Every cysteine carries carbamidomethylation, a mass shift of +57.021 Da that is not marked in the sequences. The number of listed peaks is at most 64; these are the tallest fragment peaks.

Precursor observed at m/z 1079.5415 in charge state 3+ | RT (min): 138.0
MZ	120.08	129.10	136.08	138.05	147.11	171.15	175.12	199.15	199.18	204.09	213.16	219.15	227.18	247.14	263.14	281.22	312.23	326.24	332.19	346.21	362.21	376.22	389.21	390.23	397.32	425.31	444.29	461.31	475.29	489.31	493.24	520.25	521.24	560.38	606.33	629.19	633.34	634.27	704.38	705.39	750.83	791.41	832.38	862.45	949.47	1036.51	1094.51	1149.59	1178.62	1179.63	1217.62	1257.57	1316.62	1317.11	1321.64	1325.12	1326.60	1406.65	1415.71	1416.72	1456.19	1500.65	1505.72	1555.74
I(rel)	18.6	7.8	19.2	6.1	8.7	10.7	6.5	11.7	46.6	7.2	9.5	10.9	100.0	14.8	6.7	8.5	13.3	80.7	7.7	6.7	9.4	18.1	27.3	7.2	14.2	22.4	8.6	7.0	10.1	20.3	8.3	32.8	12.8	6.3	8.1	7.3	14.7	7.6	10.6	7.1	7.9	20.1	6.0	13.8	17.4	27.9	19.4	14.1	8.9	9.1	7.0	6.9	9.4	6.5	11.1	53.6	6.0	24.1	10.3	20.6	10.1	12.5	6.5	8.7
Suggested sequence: LLVVYPWTQRYFDSFGDLSSASAIMGNAK - 99%
PTMs: none; Elemental formula: C149H222N36O43S; Error: +0.4 ppm; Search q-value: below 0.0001; Precursor neutral mass: 3235.603 Da; Order taken from the database: P6-D13, S14-F15, G16-D17, N27-A28
Marked peaks: imm F = 120.08 | y(1)-H2O = 129.10 | imm Y = 136.08 | y(1) = 147.11 | int VV-CO = 171.15 | int VV = 199.15 | a(2) = 199.18 | int LV = 213.16 | b(2) = 227.18 | int VY = 263.14 | int LVV = 312.23 | b(3) = 326.24 | y(3) = 332.19 | int VVY = 362.21 | y(4) = 389.21 | a(4) = 397.32 | b(4) = 425.31 | int LVVY = 475.29 | y(5) = 520.25 | y(6) = 633.34 | y(7) = 704.38 | y(8) = 791.41 | y(9) = 862.45 | y(10) = 949.47 | y(11) = 1036.51 | y(12) = 1149.59 | y(14) = 1321.64 | y(24)^2+ = 1325.12 | y(25)^2+ = 1406.65 | y(26)^2+ = 1456.19 | y(27)^2+ = 1505.72 | y(16) = 1555.74

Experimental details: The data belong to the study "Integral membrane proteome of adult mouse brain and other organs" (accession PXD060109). The biological material was derived from Mus musculus. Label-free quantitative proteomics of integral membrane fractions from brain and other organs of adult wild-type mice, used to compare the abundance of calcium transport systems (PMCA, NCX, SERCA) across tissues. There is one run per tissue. Conditions of this sample: genotype: wild type; material: lung; extract: integral membrane fraction (carbonate-extracted); time: adult. Proteins were cut into peptides with trypsin.